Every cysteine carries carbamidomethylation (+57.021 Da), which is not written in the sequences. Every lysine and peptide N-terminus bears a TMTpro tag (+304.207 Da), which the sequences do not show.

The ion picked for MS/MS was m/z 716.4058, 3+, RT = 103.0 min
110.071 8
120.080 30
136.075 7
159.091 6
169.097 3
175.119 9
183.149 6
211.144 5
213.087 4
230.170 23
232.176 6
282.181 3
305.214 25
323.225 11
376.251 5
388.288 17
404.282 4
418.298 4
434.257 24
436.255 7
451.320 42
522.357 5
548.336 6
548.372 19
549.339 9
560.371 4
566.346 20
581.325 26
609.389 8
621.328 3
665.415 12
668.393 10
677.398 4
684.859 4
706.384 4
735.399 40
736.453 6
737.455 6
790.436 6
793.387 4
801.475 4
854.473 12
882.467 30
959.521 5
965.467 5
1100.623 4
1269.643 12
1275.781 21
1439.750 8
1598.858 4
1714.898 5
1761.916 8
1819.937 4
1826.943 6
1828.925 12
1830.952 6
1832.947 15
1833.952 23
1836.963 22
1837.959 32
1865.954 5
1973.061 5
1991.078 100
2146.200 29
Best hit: MIQEQLAEVAVSAK and a sodium ion in place of a proton (+21.982 Da), position not fixed by the fragments (0.40)
Ions assigned: 305.214 = intact tag, 436.255 = b1, 451.320 = y1, 522.357 = y2, 549.339 = b2, 609.389 = y3, 677.398 = b3, 1100.623 = y8, 1269.643 = b8, 1439.750 = b10, 1598.858 = y12

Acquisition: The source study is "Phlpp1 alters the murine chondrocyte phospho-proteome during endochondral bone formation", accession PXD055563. Derived from Mus musculus. The sample: material: chondrocytes; extract: total protein (unenriched); fraction: 07. Enzyme: trypsin. Run on Orbitrap Fusion Lumos.